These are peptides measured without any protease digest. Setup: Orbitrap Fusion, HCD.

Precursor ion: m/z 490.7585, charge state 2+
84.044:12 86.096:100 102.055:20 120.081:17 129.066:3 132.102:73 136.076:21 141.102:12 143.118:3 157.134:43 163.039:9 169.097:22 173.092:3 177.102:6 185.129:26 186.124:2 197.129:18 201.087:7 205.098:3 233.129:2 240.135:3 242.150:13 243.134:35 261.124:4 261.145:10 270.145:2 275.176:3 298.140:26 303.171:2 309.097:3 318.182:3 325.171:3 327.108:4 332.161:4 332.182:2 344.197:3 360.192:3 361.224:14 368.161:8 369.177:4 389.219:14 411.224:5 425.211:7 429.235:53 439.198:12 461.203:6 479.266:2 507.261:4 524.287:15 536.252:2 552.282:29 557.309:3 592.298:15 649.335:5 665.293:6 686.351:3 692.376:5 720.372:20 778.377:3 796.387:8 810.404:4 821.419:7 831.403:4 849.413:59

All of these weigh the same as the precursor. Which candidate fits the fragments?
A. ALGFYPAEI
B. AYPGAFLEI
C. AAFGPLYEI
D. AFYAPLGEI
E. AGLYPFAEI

Best fit: A

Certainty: 99%
Peak annotations: 84.044 is imm(E-H2O), 86.096 is imm(L/I), 102.055 is imm(E), 120.081 is imm(F), 132.102 is y1, 136.076 is imm(Y), 141.102 is PA-CO internal, 157.134 is a2, 169.097 is PA internal, 173.092 is AE-CO internal, 177.102 is GF-CO internal, 185.129 is b2, 201.087 is AE internal, 205.098 is GF internal, 233.129 is YP-CO internal, 242.150 is b3, 243.134 is y2-H2O, 261.124 is YP internal, 261.145 is y2, 298.140 is PAE internal, 318.182 is LGF internal, 332.161 is YPA internal, 332.182 is y3, 361.224 is a4, 368.161 is GFY internal, 389.219 is b4, 411.224 is y4-H2O, 429.235 is y4, 461.203 is YPAE internal, 524.287 is a5, 552.282 is b5, 592.298 is y5, 649.335 is b6, 692.376 is a7, 720.372 is b7, 778.377 is y7-H2O, 796.387 is y7, 821.419 is a8, 831.403 is b8-H2O, 849.413 is b8